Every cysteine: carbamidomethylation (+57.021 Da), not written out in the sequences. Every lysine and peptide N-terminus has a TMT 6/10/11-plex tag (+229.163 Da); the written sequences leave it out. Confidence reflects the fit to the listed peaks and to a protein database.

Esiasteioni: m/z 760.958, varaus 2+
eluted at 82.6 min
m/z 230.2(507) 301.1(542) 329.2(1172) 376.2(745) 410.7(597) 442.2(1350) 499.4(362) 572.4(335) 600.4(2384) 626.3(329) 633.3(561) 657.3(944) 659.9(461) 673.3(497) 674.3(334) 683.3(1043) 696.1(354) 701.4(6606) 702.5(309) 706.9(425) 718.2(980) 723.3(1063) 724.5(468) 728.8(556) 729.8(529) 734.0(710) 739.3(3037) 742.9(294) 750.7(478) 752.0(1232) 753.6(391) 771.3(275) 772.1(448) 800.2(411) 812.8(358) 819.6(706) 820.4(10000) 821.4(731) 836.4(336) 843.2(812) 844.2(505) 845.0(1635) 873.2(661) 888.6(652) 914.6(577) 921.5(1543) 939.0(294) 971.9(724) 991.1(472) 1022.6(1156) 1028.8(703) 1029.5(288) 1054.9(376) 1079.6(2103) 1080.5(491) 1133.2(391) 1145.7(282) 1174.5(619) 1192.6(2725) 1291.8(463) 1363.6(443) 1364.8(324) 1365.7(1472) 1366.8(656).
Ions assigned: {"376.2": "y1", "626.3": "y3", "723.3": "y4", "820.4": "y5", "410.7": "y5^2", "921.5": "y6", "1022.6": "y7", "1079.6": "y8", "1192.6": "y9", "329.2": "b1", "442.2": "b2", "499.4": "b3", "600.4": "b4", "701.4": "b5", "1145.7": "b9", "683.3": "b5-H2O", "572.4": "a4", "752.0": "precursor-H2O^2", "702.5": "b5 isotope", "724.5": "y4 isotope", "821.4": "y5 isotope", "1080.5": "y8 isotope"}
Top hit: VLGTTPPSYK (99%)
Modifications: only the fixed ones
Matched intensity: 59%
Taxon: Homo sapiens
Measured neutral mass: 1519.901 Da

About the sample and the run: The sample was obtained from Homo sapiens. The peptides result from digestion with trypsin. Precursors were fragmented using CID; instrument: Orbitrap Fusion. The fragment scans are low resolution (about ±0.5 m/z).